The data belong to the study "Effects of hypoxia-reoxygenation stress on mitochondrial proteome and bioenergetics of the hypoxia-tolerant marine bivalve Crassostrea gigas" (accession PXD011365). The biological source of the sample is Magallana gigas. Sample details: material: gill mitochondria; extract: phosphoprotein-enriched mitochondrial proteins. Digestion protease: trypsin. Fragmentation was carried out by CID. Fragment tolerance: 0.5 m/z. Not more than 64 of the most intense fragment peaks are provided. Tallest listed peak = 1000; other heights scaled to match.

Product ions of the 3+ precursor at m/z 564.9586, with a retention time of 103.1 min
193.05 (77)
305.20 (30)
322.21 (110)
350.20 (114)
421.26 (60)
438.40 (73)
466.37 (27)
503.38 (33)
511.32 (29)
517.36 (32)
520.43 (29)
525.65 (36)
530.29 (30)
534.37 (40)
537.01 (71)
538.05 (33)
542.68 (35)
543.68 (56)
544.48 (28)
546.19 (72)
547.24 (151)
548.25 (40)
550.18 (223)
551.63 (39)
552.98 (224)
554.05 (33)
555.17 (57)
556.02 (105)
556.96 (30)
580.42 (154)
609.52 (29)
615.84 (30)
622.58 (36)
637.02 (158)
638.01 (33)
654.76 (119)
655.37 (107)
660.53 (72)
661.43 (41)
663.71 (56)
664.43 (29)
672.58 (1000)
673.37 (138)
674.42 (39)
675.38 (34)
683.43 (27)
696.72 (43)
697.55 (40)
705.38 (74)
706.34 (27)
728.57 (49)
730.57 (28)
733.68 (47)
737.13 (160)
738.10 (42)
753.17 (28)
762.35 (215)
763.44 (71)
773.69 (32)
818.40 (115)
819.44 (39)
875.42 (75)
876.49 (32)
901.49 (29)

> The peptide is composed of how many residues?
The peptide is 14 residues long.

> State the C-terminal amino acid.
Residue: lysine (K).

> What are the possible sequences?
[Carbamidomethyl]-YEALGNIITDHVYK
Assignment confidence: 0.85

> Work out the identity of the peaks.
{"a1": 193.05, "a2": 322.21, "b2": 350.20, "b3": 421.26, "y7++": 438.40, "b4": 534.37, "y4": 546.19, "y10++": 580.42, "y11++": 637.02, "y12++": 672.58, "b6": 705.38, "b6 iso1": 706.34, "y13++": 737.13, "y6": 762.35, "y6 iso1": 763.44, "b7": 818.40, "b7 iso1": 819.44, "y7": 875.42, "y7 iso1": 876.49}